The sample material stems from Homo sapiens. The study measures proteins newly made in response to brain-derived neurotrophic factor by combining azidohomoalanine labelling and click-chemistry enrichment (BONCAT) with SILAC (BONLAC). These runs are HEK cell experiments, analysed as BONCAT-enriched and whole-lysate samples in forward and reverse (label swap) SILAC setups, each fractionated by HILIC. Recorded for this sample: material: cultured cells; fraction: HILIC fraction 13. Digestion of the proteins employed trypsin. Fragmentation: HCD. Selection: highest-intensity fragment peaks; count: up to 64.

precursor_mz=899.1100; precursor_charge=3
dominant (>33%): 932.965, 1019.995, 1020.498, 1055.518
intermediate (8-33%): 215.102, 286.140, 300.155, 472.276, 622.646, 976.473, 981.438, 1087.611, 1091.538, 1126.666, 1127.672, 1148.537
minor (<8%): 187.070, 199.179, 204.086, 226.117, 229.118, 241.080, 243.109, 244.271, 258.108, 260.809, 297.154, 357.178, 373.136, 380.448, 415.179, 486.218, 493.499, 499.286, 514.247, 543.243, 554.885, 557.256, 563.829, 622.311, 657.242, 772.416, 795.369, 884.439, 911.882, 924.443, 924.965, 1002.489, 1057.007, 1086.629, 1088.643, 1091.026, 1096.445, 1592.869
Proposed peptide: VDALDAASSPPNAAAC(cam)PSARPGAC(cam)LVR picked at isotope +1, 0.90
PTMs: carbamidomethylation on C16 and carbamidomethylation on C24
Monoisotopic mass: 2693.3014 Da
Intensity explained: 58%
Bonds covered: 10 of 26
Species: Homo sapiens
Measured neutral mass: 2694.308 Da (M+1 peak)
Order not shown by the fragments: V1-D2, P11-R20, P21-R27
Annotated peaks: 932.965 [y18++], 1020.498 [y20++ 13C], 1019.995 [y20++], 1055.518 [y21++], 976.473 [y19++], 286.140 [b3+], 215.102 [b2+], 1148.537 [y23++], 300.155 [int. DAL], 772.416 [y7+], 884.439 [y17++], 514.247 [b5+], 924.443 [y18-NH3++], 1091.026 [y22++], 415.179 [int. DALD], 258.108 [int. DAA], 187.070 [int. DA], 229.118 [int. LD], 226.117 [int. PGA]